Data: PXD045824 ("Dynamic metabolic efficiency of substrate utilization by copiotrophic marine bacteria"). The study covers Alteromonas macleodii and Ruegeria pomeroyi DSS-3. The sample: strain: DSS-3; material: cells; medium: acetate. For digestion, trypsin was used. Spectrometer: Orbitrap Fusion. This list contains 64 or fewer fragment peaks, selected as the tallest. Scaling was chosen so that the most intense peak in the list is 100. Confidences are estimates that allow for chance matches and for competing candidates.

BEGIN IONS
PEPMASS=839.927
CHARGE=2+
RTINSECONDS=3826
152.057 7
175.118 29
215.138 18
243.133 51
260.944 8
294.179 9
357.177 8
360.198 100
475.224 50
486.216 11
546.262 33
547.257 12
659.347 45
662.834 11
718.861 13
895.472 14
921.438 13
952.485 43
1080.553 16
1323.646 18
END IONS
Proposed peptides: {"IEINEQGHVLAN[Deamidated]GQR": 0.99}
Modified residues: deamidation on N12
Formula: C70H115N23O25
Calculated monoisotopic mass: 1677.8434 Da
From protein: DUF2125 domain-containing protein (SPO3441, Q5LMX1)
Position in protein: 492-506
Taxon: Ruegeria pomeroyi
Assignments:
175.118: y_1
215.138: a_2
243.133: b_2
357.177: internal-EIN
360.198: y_3
475.224: y_4
486.216: internal-EINE
546.262: y_5
659.347: y_6
718.861: y_13^2
895.472: y_8
921.438: b_8
952.485: y_9
1080.553: y_10
1323.646: y_12